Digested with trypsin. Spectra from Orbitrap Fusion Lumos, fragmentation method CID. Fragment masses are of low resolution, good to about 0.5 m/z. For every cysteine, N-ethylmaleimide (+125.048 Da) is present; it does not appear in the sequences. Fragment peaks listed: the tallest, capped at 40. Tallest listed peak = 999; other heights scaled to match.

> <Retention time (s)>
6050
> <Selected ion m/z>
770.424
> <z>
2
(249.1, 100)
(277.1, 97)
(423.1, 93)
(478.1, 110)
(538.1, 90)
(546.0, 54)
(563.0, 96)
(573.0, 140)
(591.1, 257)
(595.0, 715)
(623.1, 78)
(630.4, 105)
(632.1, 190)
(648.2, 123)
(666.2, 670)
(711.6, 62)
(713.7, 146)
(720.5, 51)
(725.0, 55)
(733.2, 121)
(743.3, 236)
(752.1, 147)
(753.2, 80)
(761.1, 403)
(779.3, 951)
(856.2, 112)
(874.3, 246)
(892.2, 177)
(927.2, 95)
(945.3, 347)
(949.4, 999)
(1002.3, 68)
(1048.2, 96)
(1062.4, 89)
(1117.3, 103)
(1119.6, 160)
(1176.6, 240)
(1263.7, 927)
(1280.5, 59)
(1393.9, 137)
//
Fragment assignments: 423.1 y3 +YLK; 538.1 y4 +D; 595.0 y5 +G; 666.2 y6 +A; 779.3 y7 +L; 892.2 y8 +I; 949.4 y9 +G; 1062.4 y10 +L; 1119.6 y11 +G; 1176.6 y12 +G; 1263.7 y13 +S; 632.1 y13++; 713.7 y14++ +Y; 277.1 b2 +IY; 478.1 b5 +SGG; 591.1 b6 +L; 648.2 b7 +G; 874.3 b9 +IL; 945.3 b10 +A; 1002.3 b11 +G; 1117.3 b12 +D; 1280.5 b13 +Y; 623.1 y13-H2O++; 573.0 b6-H2O; 743.3 b8-H2O; 856.2 b9-H2O; 927.2 b10-H2O; 249.1 a2; 563.0 a6; 733.2 a8
Proposed peptide: IYSGGLGILAGDYLK
Confidence: very strong, 99%
Also possible: none
Molecular formula: C72H114N16O21 | Monoisotopic mass: 1538.8344 Da | Bonds covered: 13 of 14 | Precursor neutral mass: 1538.833 Da | Order not fixed by the main ion series: L14-K15